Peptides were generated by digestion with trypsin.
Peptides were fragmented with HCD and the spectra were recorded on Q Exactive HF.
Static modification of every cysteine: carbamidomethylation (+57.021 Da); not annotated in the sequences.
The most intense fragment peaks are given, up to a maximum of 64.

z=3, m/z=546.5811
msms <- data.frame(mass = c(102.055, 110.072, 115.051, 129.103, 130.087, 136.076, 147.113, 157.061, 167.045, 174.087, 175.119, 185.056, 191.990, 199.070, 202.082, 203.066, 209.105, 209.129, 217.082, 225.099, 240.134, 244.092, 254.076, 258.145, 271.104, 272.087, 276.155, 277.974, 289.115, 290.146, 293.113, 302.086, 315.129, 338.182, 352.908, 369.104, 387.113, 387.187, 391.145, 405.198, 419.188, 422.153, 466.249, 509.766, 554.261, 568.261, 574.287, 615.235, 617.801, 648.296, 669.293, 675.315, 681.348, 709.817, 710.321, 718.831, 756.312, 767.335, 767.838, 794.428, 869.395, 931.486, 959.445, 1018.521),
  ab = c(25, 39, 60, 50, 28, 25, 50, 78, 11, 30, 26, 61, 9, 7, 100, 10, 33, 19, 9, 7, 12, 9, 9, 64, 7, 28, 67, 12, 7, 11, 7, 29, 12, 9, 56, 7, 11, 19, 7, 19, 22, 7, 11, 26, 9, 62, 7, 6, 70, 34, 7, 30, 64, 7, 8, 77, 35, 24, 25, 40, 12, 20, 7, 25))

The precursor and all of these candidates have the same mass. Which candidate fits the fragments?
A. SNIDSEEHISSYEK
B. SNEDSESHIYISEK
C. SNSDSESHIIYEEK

The peptide is SNSDSESHIIYEEK (C).

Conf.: very strong
Annotated peaks:
* 102.055 = imm E
* 110.072 = imm H
* 129.103 = y1-H2O+
* 130.087 = y1-NH3+
* 136.076 = imm Y
* 147.113 = y1+
* 174.087 = a2+
* 185.056 = b2-NH3+
* 199.070 = int. SE-H2O
* 202.082 = b2+
* 203.066 = int. SD
* 217.082 = int. SE
* 225.099 = int. SH
* 258.145 = y2-H2O+
* 271.104 = b3-H2O+
* 272.087 = b3-NH3+
* 276.155 = y2+
* 289.115 = b3+
* 293.113 = int. YE
* 338.182 = int. SHI
* 387.113 = b4-NH3+
* 387.187 = y3-H2O+
* 405.198 = y3+
* 422.153 = int. YEE
* 466.249 = y7++
* 509.766 = y8++
* 568.261 = y4+
* 574.287 = y9++
* 617.801 = y10++
* 675.315 = y11++
* 681.348 = y5+
* 710.321 = y12-NH3++
* 718.831 = y12++
* 767.335 = y13-NH3++
* 767.838 = y13-NH3++ M+1
* 794.428 = y6+
* 931.486 = y7+
* 1018.521 = y8+